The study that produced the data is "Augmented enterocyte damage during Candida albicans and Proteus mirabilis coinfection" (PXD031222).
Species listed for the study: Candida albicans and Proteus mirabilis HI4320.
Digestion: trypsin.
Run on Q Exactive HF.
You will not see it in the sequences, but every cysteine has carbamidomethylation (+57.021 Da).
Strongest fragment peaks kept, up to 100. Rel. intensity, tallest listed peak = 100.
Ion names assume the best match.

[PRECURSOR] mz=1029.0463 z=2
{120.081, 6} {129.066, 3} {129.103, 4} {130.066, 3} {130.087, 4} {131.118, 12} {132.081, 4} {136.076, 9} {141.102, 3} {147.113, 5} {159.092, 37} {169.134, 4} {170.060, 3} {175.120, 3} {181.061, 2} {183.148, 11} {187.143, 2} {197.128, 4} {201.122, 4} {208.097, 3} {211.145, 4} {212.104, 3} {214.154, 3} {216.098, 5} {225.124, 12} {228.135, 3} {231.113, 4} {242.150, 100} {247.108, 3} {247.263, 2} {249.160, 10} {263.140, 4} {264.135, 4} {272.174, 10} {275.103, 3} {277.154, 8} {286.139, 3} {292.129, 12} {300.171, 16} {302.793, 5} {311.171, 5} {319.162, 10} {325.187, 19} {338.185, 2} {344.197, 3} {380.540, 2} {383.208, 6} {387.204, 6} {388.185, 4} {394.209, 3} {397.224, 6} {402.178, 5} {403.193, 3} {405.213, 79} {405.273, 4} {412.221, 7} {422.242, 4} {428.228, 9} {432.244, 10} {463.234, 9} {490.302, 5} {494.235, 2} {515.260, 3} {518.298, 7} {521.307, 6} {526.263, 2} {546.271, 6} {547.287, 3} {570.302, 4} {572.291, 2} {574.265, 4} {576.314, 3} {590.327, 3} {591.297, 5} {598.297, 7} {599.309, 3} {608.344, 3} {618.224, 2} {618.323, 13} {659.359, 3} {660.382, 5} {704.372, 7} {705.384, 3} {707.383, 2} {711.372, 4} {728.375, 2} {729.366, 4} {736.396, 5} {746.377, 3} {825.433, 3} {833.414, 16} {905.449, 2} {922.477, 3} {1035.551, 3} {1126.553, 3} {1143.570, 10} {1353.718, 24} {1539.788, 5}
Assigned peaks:
147.113	y1
319.162	y3
432.244	y4
618.323	y5
746.377	y6
833.414	y7
1143.570	y10
572.291	y10^2
1353.718	y12
1539.788	y13
242.150	b2
405.213	b3
518.298	b4
704.372	b5
129.103	y1-18
130.087	y1-17
728.375	y6-18
729.366	y6-17
1126.553	y10-17
225.124	b2-17
387.204	b3-18
388.185	b3-17
214.154	a2
490.302	a4
169.134	int(PV-28)
183.148	int(PI-28)
197.128	int(PV)
211.145	int(PI)
212.104	int(NP)
216.098	int(SQ)
228.135	int(IN)
249.160	int(YL-28)
264.135	int(QY-28)
272.174	int(LW-28)
277.154	int(YL)
286.139	int(LGD)
292.129	int(QY)
300.171	int(LW)
311.171	int(NPV)
325.187	int(PIN)
397.224	int(LWP)
402.178	int(SQW)
412.221	int(PVSQ)
422.242	int(PINP)
428.228	int(QWL)
463.234	int(YLW)
515.260	int(SQWL)
521.307	int(PINPV)
598.297	int(PVSQW)
136.076	imm Y
159.092	imm W
Sequence: IQYLWPINPVSQWLGDK
Assignment confidence: firm
Chemical formula: C99H145N23O25 | Calculated monoisotopic mass: 2056.0782 Da | Error: -0.1 ppm | Backbone bonds with an ion: 11 of 16 | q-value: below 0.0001 | From protein: Plasmid ATP-dependent helicase (PMI2480, B4EWU7) | Position in protein: 777-793 | Stretches of unproven order: I1-Q2, P6-I7, N8-V10, G15-D16